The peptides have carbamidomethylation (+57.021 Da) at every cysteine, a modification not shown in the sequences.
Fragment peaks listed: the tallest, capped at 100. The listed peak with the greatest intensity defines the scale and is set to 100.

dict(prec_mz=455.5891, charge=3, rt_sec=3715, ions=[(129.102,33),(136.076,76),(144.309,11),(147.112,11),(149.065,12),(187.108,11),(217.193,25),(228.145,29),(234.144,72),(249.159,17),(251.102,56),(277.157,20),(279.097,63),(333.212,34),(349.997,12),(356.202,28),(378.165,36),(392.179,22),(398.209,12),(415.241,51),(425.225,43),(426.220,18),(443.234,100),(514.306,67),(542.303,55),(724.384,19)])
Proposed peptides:
  RAQSVVDYLVSK, near certain
Molecular formula: C60H101N17O19 | Monoisotopic mass: 1363.7460 Da | Bond coverage: 8 of 11 | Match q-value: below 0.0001
What each peak is: 147.112 y1+, 234.144 y2+, 333.212 y3+, 724.384 y6+, 228.145 b2+, 356.202 b3+, 443.234 b4+, 542.303 b5+, 129.102 y1-H2O+, 425.225 b4-H2O+, 415.241 a4+, 514.306 a5+, 187.108 int SV, 251.102 int DY-CO, 279.097 int DY, 378.165 int VDY, 392.179 int DYL, 136.076 imm Y

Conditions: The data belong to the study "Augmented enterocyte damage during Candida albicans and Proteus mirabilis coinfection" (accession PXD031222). Organisms in this study: Candida albicans and Proteus mirabilis HI4320. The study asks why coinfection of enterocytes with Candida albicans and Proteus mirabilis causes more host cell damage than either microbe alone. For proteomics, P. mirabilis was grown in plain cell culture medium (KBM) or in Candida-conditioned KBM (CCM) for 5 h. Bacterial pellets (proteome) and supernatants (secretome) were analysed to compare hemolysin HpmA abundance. Enzymatic digestion was performed using trypsin. The experiment used Q Exactive HF as its mass spectrometer.